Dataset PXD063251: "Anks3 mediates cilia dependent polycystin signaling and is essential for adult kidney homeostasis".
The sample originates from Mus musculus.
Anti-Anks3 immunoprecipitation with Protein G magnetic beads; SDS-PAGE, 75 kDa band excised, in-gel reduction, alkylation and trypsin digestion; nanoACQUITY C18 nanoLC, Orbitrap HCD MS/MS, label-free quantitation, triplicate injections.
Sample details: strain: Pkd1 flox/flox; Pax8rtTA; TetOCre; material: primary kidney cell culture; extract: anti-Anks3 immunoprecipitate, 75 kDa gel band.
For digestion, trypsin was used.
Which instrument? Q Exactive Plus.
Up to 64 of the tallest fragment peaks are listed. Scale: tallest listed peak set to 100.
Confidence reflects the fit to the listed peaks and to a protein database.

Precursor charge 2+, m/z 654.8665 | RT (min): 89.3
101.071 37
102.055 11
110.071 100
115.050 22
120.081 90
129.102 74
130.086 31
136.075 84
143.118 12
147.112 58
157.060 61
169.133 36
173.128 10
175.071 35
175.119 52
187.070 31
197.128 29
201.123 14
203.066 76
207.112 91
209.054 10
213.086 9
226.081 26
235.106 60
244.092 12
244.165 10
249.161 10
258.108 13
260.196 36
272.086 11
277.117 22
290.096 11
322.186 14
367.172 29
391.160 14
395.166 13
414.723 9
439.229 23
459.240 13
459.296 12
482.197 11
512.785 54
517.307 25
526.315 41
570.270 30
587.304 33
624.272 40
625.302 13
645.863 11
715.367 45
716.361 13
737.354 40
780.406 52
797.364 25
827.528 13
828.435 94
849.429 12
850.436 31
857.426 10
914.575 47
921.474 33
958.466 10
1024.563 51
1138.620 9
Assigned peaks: 147.112 = y1, 260.196 = y2, 827.528 = y8, 526.315 = y10 2+, 187.070 = b2, 258.108 = b3, 395.166 = b4, 482.197 = b5, 624.272 = b7, 737.354 = b8, 850.436 = b9, 921.474 = b10, 129.102 = y1-H2O, 130.086 = y1-NH3, 517.307 = y10-H2O 2+, 367.172 = a4, 645.863 = parent-H2O 2+, 101.071 = immonium Q, 110.071 = immonium H
Putative peptide: DAAHSAALLAQLK, probability 0.99
Modifications: none
Calculated mass: 1307.7197 Da
Cleavages seen: 10 of 12
Precursor neutral mass: 1307.718 Da
Stretches of unproven order: D1-A2